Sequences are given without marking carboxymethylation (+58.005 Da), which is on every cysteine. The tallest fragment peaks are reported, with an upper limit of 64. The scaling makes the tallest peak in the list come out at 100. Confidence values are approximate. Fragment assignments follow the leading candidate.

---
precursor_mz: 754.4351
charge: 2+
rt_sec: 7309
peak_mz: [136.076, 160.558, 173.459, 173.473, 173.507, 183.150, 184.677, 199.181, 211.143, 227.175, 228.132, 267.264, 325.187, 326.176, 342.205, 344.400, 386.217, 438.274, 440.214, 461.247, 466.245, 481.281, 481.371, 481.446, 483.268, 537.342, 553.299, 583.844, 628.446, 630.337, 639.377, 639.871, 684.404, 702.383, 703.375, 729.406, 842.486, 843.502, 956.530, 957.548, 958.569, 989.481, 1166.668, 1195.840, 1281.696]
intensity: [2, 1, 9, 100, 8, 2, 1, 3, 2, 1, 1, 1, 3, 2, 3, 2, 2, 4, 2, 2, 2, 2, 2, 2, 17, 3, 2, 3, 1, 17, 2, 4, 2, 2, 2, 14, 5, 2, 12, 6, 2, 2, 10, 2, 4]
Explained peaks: 199.181 = a2, 227.175 = b2, 325.187 = internal PIN, 342.205 = b3, 386.217 = y4, 438.274 = internal PINL, 440.214 = internal DPIN, 466.245 = y5-NH3, 483.268 = y5, 537.342 = internal PINLV, 583.844 = y11(2+), 630.337 = y6, 729.406 = y7, 842.486 = y8, 956.530 = y9, 1166.668 = y11, 1281.696 = y12
Ranked matches: {"LLDPINLVFPPGGR": "99%"}
Modified residues: none | Formula: C71H114N18O18 | Calculated monoisotopic mass: 1506.8558 Da | Precursor mass error: -0.1 ppm | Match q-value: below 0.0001 | Measured neutral mass: 1506.856 Da | Order taken from the database: P4-I5, P11-R14

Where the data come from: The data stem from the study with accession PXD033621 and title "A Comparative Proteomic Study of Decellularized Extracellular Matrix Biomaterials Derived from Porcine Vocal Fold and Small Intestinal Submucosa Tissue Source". The sample originates from Sus scrofa. Experimental condition: material: vocal fold; treatment: decellularized. The protease here was trypsin. The instrument in this experiment was Orbitrap Fusion.